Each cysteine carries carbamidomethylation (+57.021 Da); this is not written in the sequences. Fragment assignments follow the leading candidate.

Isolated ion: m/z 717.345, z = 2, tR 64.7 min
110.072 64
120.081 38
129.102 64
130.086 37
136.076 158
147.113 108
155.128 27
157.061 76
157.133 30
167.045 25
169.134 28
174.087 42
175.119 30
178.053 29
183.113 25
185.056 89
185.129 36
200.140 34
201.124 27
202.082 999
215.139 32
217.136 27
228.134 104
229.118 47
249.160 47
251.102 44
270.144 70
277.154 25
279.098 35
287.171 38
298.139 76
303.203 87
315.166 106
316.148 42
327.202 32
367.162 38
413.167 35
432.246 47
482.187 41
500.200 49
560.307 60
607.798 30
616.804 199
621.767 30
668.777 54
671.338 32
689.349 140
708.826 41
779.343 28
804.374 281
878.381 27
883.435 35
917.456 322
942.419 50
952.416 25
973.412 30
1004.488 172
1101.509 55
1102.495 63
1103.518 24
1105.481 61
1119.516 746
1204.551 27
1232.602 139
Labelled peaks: {"147.113": "y1 +K", "303.203": "y3 +GV", "432.246": "y4 +E", "560.307": "y5 +Q", "689.349": "y6 +E", "804.374": "y7 +D", "917.456": "y8 +L", "1004.488": "y9 +S", "1119.516": "y10 +N[Deamidated]", "1232.602": "y11 +L", "616.804": "y11++", "202.082": "b2 +SN", "315.166": "b3 +L", "129.102": "y1-H2O", "130.086": "y1-NH3", "671.338": "y6-H2O", "1101.509": "y10-H2O", "1102.495": "y10-NH3", "607.798": "y11-H2O++", "185.056": "b2-NH3", "298.139": "b3-NH3", "413.167": "b4-NH3", "500.200": "b5-NH3", "174.087": "a2", "287.171": "a3", "708.826": "p-NH3++", "183.113": "SL-H2O internal", "200.140": "NL-CO internal", "201.124": "SL internal", "228.134": "NL internal", "229.118": "LN[Deamidated] internal", "316.148": "LN[Deamidated]S internal"}
Peptide candidates: {"SNLN[Deamidated]SLDEQEGVK": "99%"}
PTMs: deamidation on N4 | Calculated monoisotopic mass: 1432.6682 Da | Bond coverage: 10 of 12 | Organism: Homo sapiens | Neutral mass: 1432.675 Da

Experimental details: Sample source (organism): Homo sapiens. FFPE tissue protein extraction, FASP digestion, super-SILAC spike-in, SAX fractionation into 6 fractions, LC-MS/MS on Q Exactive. Sample conditions: material: FFPE prostate tissue; extract: whole cell protein extract; method: super-SILAC spike-in, SAX fractionation, Q Exactive. enzyme=trypsin. Dissociation method: HCD.